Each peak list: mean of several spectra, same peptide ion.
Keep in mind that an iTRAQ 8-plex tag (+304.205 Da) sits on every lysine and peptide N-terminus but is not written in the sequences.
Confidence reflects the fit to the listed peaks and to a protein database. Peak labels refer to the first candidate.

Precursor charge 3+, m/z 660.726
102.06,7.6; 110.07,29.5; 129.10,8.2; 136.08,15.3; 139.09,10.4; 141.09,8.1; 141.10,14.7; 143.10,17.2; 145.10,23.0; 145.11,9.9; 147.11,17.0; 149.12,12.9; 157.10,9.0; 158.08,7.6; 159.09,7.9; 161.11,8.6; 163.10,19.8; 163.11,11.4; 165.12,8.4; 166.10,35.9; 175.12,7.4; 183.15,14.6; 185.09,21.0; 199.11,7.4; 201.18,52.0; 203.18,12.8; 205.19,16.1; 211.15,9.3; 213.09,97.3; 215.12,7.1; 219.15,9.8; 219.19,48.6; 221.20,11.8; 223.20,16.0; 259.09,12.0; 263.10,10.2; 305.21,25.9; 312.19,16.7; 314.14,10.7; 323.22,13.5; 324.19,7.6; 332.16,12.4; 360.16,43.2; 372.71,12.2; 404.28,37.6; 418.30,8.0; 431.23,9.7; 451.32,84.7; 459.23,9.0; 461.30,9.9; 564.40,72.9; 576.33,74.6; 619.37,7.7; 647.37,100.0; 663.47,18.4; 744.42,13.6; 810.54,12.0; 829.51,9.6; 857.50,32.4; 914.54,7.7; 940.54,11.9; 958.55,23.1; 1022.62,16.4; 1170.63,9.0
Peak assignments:
ion	m/z
y1	451.32
y2	564.40
y3	663.47
y4	810.54
y6	1022.62
b1	404.28
b2	461.30
b3	576.33
b4	647.37
b5	744.42
b6	857.50
b7	958.55
b9	1170.63
b7-H2O	940.54
a4	619.37
a6	829.51
int. PIT	312.19
int. TPD	314.14
int. PDF	360.16
int. PDFV	459.23
tag ion	305.21
Candidate sequences: {"VGDAPITPDFVLK": "99%"}
Modified residues: only the fixed ones
Molecular formula: C78[13C]14H150N20[15N]2O25
Calculated mass: 1979.1553 Da
Explained intensity: 47%
Backbone bonds with an ion: 11 of 12

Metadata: Sample species: Escherichia coli. Which fragmentation method? HCD.